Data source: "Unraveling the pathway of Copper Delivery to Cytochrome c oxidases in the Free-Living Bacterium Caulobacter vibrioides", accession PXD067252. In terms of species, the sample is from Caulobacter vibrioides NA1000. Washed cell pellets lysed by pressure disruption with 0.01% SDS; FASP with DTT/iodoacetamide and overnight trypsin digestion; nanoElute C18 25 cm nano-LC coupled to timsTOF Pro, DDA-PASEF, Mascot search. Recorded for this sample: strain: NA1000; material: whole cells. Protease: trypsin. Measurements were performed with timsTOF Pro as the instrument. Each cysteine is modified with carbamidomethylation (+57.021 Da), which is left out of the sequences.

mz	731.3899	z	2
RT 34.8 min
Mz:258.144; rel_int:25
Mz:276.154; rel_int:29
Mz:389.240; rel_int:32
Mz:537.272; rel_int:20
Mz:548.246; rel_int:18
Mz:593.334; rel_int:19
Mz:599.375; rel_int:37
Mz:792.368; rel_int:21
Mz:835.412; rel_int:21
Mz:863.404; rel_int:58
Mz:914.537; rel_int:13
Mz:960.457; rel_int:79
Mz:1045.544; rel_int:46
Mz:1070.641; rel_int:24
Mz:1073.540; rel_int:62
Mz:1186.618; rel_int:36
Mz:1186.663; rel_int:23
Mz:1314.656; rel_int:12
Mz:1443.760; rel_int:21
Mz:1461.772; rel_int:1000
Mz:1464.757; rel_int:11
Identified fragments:
* 276.154 = y2
* 389.240 = y3
* 599.375 = y5
* 914.537 = y8
* 1070.641 = y9
* 593.334 = y10(2+)
* 548.246 = b4
* 792.368 = b6
* 863.404 = b7
* 960.457 = b8
* 1073.540 = b9
* 537.272 = b9(2+)
* 1186.618 = b10
* 258.144 = y2-18
* 835.412 = a7
* 1045.544 = a9
* 1461.772 = parent
Possible sequences: {"FEDRPFAPIIEK": "very strong, 99%"}
Mods: none
Calculated monoisotopic mass: 1460.7664 Da
Explained intensity: 96%
Bonds covered: 8 of 11
Taxon: Caulobacter vibrioides
Observed mass: 1460.765 Da
Order not fixed by the main ion series: F1-E2, P5-F6, E11-K12